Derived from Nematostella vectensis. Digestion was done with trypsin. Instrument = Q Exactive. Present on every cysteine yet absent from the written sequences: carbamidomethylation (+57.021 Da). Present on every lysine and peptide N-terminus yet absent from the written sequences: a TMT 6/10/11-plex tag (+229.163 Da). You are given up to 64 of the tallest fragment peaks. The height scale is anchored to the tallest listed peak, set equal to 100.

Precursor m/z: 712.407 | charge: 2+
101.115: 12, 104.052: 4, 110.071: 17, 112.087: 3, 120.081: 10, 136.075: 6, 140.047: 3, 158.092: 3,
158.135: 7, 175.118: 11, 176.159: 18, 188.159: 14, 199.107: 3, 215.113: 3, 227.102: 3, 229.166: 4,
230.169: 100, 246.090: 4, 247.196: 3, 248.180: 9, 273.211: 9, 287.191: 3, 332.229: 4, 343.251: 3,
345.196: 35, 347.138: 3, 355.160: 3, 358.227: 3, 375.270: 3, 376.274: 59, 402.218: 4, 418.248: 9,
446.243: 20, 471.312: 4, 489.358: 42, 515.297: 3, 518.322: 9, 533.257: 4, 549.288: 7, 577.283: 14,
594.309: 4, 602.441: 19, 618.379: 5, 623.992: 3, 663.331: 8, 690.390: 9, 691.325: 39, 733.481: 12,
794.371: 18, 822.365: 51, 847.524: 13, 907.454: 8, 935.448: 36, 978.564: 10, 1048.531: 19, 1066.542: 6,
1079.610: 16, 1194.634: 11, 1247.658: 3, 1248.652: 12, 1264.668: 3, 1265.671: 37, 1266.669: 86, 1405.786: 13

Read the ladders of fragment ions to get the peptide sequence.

The neutral mass of the precursor (m/z 712.407, 2+) is 1422.799 Da.

Start at 19.018 (water plus a proton) and follow the y series from the C-terminus:
y1 376.274: +357.256 = K(+229.16)
y2 489.358: +113.084 = L/I
y3 602.441: +113.083 = L/I
y4 733.481: +131.040 = M
y5 847.524: +114.043 = N
y6 978.564: +131.040 = M
y7 1079.610: +101.046 = T
Gap between the last y ion and the whole peptide (MH+): 344.20 = D with the terminal +229.16

Beginning at a proton (1.007), read the b ions from the N-terminus:
b1 345.196: +344.189 = D with the terminal +229.16
b2 446.243: +101.047 = T
b3 577.283: +131.040 = M
b4 691.325: +114.042 = N
b5 822.365: +131.040 = M
b6 935.448: +113.083 = L/I
b7 1048.531: +113.083 = L/I
End of the b ladder to MH+ - H2O: 357.27 = K(+229.16)

DTMNMILK matches; calculated mass 1422.798 Da. Caveat: nothing in these steps tells L from I.

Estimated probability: 0.99
Peaks accounted for:
104.052 M immonium
230.169 tag ion
246.090 MN internal
345.196 b1
347.138 TMN internal
376.274 y1
418.248 a2
446.243 b2
489.358 y2
549.288 a3
577.283 b3
602.441 y3
663.331 a4
691.325 b4
733.481 y4
794.371 a5
822.365 b5
847.524 y5
907.454 a6
935.448 b6
978.564 y6
1048.531 b7
1079.610 y7